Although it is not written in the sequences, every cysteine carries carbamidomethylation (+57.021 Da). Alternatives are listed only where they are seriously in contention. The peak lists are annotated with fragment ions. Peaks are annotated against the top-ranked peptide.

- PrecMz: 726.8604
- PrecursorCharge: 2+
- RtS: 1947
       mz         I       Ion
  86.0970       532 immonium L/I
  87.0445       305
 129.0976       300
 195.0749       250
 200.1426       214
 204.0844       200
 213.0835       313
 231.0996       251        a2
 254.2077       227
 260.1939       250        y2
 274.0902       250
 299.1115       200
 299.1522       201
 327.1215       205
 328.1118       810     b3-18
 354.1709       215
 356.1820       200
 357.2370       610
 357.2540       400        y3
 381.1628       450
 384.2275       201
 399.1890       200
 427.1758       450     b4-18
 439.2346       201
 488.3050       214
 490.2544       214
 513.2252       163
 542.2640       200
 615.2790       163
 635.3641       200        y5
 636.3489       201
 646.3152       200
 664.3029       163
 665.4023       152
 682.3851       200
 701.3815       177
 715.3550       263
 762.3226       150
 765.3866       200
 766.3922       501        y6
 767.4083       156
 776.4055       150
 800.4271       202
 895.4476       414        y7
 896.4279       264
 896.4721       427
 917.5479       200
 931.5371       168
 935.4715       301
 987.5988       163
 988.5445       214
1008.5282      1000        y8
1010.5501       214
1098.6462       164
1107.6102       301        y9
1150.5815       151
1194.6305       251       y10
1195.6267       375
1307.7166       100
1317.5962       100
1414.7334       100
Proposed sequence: EESVLEMFMPIK - 99%
Modifications: none | Molecular formula: C65H105N13O20S2 | Monoisotopic mass: 1451.7040 Da | Intensity explained: 33% | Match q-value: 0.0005 | Protein match: Ferrous iron transporter A (AA973_06610, A0A1A9HA42) | Protein's organism: Helicobacter pylori | Neutral mass: 1451.706 Da | Stretches of unproven order: F8-M9, I11-K12

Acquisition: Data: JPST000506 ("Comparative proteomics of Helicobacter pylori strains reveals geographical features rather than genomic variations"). The sample: organism: Helicobacter pylori. Digested with trypsin.